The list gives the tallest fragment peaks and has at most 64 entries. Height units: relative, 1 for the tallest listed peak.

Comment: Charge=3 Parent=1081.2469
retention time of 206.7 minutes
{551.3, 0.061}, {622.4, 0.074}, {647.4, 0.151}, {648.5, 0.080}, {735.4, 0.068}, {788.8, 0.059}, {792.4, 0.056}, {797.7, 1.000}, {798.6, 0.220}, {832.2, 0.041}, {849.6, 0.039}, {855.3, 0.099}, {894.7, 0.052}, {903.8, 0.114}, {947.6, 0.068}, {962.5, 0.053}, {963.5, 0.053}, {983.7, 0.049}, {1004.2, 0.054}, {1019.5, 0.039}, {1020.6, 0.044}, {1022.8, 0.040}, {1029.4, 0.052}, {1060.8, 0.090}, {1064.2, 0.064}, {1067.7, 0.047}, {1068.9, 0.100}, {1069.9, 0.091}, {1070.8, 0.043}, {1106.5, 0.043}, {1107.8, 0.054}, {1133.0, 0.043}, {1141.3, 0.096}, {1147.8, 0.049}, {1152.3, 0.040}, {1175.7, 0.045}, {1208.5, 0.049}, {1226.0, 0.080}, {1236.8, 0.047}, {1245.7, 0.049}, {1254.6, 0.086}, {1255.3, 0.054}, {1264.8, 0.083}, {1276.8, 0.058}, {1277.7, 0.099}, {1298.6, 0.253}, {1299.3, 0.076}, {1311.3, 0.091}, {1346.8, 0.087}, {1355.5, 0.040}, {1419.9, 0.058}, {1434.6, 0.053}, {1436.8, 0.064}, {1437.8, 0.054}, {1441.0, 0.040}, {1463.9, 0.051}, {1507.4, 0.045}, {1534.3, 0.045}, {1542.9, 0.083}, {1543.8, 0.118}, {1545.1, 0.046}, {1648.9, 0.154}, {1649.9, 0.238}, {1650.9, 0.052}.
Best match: [+229.1629]-SAYALGGLGSGIC[+57.0215]PN[+0.9840]K[+229.1629]ETLMDLGTK[+229.1629] - almost certain, 98%
Mods: a TMT 6/10/11-plex tag on the N-terminus, carbamidomethylation on C13, deamidation on N15, a TMT 6/10/11-plex tag on K16 and a TMT 6/10/11-plex tag on K25 | Chemical formula: C133[13C]12H240N31[15N]3O44S2 | Matched intensity: 50% | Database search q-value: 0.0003 | Protein: Carbamoyl-phosphate synthase [ammonia], mitochondrial (Cps1, P07756) | Location: 588-612 | Protein's organism: Rattus norvegicus
Peak identities: y4 647.4; y8 1107.8; y9 1236.8; y10^2 797.7; y11^2 855.3; y12^2 903.8; y13^2 983.7; y15^2 1068.9; y20^2 1254.6; b3 551.3; b4 622.4; b5 735.4; b6 792.4; b7 849.6; b8 962.5; b9 1019.5; b10 1106.5; b12 1276.8; b13 1436.8; b15 1648.9; b21^2 1298.6; y4 M+1 648.5; b13 M+1 1437.8

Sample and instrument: The material is from Rattus norvegicus. Digestion was done with trypsin. Tandem mass spectra were obtained on Orbitrap Fusion Lumos by means of CID fragmentation. Low-resolution MS/MS; allow 0.5 m/z on fragment masses.